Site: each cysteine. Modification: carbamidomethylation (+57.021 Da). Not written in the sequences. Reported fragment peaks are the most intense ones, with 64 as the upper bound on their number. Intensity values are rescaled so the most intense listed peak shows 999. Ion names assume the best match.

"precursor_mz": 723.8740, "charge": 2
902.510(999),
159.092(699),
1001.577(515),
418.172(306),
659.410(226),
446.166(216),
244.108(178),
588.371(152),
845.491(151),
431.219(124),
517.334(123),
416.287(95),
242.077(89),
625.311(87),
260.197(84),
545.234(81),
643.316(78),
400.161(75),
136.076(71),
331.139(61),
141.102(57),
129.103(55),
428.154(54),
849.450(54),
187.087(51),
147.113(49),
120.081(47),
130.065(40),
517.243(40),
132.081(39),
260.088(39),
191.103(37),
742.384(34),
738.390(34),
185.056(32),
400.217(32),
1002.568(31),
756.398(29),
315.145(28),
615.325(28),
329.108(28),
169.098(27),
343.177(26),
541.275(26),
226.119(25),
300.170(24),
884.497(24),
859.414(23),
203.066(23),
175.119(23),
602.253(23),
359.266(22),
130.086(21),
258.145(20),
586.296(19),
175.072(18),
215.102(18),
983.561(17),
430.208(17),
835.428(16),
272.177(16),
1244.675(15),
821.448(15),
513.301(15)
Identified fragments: 129.103 y1-H2O; 130.086 y1-NH3; 147.113 y1; 159.092 immonium W; 175.072 a2; 185.056 b2-H2O; 203.066 b2; 242.077 b3-H2O; 244.108 int. GW; 258.145 int. TGV; 260.088 b3; 260.197 y2; 315.145 int. GWA; 331.139 int. SGW; 343.177 int. GWV; 359.266 y3; 416.287 y4; 418.172 a4; 428.154 b4-H2O; 430.208 int. SGWV; 446.166 b4; 517.243 a5; 517.334 y5; 545.234 b5; 588.371 y6; 602.253 b6; 659.410 y7; 845.491 y8; 884.497 y9-H2O; 902.510 y9; 983.561 y10-H2O; 1001.577 y10; 1244.675 y12
Assignment: DSGWVGWAATGVLK
Est. probability: 0.99
Alternative assignments: none close
Mods: none | Chemical formula: C67H99N17O19 | Bonds covered: 12 of 13 | Protein: Uncharacterized protein (SMACR_07498, A0A8S8ZW88) | Species: Sordaria macrospora | Residues whose order the peaks leave open: D1-S2

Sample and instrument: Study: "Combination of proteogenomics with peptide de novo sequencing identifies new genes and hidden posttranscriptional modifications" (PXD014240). Sample from Sordaria macrospora. The proteins were cleaved with trypsin.